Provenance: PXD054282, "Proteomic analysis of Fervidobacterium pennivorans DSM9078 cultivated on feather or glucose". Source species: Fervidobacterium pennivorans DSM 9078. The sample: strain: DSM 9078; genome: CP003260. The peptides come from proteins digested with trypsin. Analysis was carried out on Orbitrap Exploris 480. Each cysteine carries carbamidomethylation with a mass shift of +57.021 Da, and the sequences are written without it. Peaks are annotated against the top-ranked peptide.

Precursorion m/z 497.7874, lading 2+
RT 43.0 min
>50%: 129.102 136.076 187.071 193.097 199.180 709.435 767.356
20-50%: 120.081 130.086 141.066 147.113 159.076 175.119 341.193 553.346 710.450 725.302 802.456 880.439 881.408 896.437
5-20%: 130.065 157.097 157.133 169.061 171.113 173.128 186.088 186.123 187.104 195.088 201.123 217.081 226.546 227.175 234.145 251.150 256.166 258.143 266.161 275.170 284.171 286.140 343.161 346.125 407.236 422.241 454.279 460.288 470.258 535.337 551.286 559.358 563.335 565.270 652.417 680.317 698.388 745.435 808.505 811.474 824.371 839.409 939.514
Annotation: 147.113 y1; 284.171 y2; 341.193 y3; 454.279 y4; 553.346 y5; 652.417 y6; 709.435 y7; 808.505 y8; 187.071 b2; 286.140 b3; 343.161 b4; 129.102 y1-H2O; 130.086 y1-NH3; 266.161 y2-H2O; 169.061 b2-H2O; 159.076 a2; 258.143 a3; 256.166 int VGV
Putative IDs:
  GEVGVVIGHK (very strong)
Modifications: none; Elemental formula: C44H75N13O13; Precursor mass error: -0.5 ppm; Bond coverage: 8 of 9; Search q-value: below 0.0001; Protein: Bifunctional protein GlmU (glmU, H9UBV2); Protein positions: 42-51; Measured neutral mass: 993.560 Da